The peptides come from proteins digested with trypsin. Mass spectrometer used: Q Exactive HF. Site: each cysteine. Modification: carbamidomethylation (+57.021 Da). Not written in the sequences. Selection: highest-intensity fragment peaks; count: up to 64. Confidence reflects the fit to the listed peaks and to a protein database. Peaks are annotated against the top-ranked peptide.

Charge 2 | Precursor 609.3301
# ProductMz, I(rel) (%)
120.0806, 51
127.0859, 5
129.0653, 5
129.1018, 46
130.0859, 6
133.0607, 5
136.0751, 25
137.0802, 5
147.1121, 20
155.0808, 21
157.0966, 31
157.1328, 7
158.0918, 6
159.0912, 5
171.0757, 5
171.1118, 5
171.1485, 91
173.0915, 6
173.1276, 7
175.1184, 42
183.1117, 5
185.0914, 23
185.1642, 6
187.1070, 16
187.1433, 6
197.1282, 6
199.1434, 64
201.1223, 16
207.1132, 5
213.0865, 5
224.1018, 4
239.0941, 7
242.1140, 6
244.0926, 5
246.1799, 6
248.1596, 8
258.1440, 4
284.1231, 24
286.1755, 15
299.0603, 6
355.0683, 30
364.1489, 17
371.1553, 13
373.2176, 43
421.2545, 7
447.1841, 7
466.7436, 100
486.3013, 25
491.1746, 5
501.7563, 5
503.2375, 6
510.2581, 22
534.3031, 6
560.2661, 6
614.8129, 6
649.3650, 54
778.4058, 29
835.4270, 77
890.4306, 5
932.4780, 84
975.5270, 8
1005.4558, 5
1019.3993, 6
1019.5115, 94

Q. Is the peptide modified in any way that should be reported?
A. Negative.

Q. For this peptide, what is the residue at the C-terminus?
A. Arginine, written R.

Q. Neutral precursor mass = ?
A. Computed: 1216.646 Da. Method: (m/z − 1.00728) × 2.

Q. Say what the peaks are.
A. 127.0859: internal PG-CO, 136.0751: Imm-Y, 137.0802: Imm-Y isotope, 155.0808: internal PG, 157.0966: internal SP-CO, 158.0918: y1-NH3+, 171.1485: a2+, 175.1184: y1+, 185.0914: internal SP, 187.1070: internal VS, 199.1434: b2+, 224.1018: internal SPG-H2O, 242.1140: internal SPG, 284.1231: internal PGE, 286.1755: b3+, 371.1553: internal SPGE, 373.2176: y3+, 447.1841: internal PGEY, 466.7436: y8++, 486.3013: y4+, 510.2581: y9++, 560.2661: internal PGEYL, 649.3650: y5+, 778.4058: y6+, 835.4270: y7+, 932.4780: y8+, 1019.5115: y9+

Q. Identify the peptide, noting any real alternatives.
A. VVSPGEYLPTR
Confidence: 99%
Lower-ranked matches: nothing close

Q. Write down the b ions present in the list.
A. b2 and b3.

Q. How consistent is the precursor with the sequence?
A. Theory gives m/z 609.3299; the error is then +0.4 ppm.

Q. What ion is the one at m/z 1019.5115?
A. m/z 1019.5115 corresponds to y9+, i.e. the last 9 residues (SPGEYLPTR), charge 1+.